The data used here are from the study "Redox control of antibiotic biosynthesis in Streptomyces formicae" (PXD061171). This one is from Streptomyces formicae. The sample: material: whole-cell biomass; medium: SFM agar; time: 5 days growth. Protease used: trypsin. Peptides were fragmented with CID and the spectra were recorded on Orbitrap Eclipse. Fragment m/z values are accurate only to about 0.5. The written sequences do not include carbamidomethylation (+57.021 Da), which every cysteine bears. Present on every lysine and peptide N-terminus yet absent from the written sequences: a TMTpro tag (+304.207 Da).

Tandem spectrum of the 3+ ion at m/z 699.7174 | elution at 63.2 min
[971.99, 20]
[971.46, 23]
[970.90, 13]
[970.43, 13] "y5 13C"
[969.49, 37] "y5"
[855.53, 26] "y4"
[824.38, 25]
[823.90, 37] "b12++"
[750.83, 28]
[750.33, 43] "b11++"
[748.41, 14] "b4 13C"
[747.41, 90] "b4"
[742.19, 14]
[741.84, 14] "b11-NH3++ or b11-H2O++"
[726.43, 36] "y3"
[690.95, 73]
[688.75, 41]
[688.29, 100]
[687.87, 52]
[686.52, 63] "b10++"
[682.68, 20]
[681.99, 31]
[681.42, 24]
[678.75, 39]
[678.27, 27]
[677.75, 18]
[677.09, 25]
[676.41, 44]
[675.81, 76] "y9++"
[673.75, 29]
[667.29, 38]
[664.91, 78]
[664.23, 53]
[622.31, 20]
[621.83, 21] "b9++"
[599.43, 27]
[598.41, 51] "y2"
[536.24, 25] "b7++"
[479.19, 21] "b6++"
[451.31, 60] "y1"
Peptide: GHFTPLNGNEQFK - 0.99
Modified residues: only the fixed ones | Matched intensity: 42% | Bond coverage: 8 of 12 | Neutral mass: 2096.130 Da